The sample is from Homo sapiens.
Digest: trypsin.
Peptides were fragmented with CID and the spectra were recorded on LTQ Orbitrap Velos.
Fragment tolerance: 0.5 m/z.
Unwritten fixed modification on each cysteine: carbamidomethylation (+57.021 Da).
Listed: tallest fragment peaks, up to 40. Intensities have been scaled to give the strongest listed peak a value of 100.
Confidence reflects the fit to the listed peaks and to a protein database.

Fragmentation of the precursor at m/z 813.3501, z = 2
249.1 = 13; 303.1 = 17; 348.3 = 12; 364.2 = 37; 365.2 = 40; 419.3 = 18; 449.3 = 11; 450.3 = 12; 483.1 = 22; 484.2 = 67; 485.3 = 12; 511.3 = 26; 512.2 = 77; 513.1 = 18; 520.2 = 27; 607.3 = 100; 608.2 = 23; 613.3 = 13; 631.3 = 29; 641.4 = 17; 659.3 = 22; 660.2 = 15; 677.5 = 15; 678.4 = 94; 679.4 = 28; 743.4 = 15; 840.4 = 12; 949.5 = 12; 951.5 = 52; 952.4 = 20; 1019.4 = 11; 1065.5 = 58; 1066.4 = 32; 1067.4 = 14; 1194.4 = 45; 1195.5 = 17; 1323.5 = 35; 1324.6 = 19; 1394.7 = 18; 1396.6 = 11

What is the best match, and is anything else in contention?
CAAEENCLASTAYR[Label:13C(6)15N(4)], 0.99

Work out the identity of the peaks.
303.1 [b3], 348.3 [y2], 419.3 [y3], 520.2 [y4], 607.3 [y5], 608.2 [y5 13C], 678.4 [y6], 679.4 [y6 13C], 951.5 [y8], 952.4 [y8 13C], 1019.4 [b9], 1065.5 [y9], 1066.4 [y9 13C], 1194.4 [y10], 1195.5 [y10 13C], 1323.5 [y11], 1324.6 [y11 13C], 1394.7 [y12]

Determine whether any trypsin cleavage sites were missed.
Zero missed sites.